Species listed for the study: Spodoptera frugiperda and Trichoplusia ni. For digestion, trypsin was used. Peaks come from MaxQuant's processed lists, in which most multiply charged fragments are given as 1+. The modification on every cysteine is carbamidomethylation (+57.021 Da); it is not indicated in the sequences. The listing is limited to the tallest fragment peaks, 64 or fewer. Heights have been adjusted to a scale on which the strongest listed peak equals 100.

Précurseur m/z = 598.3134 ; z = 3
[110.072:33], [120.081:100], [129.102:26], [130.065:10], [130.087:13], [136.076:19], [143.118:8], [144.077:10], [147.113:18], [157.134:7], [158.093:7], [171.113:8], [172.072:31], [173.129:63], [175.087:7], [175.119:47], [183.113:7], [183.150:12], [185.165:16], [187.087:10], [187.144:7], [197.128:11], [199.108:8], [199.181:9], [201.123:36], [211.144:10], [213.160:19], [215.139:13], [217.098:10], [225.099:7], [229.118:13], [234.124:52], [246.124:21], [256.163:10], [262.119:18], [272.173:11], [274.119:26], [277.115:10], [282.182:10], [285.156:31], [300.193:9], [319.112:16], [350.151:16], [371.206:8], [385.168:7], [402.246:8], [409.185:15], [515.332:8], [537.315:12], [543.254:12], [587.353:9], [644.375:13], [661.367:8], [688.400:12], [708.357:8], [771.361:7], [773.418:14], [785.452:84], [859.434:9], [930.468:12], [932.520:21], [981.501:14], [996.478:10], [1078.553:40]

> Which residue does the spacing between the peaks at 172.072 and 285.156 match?
It works out to 113.084, which fits leucine or isoleucine (L/I) (residue mass 113.084).

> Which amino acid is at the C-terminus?
Lysine [K].

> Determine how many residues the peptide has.
It has 17 residues.

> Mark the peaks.
1078.553 y(10); 110.072 imm. H; 172.072 b(2); 285.156 b(3); 129.102 y(1)-H2O; 147.113 y(1); 981.501 y(9); 130.087 y(1)-NH3; 543.254 y(5); 144.077 a(2); 371.206 y(3); 771.361 y(7)

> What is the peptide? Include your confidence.
NGIVLSMPPIIN[+0.9840]GDHSK (0.98)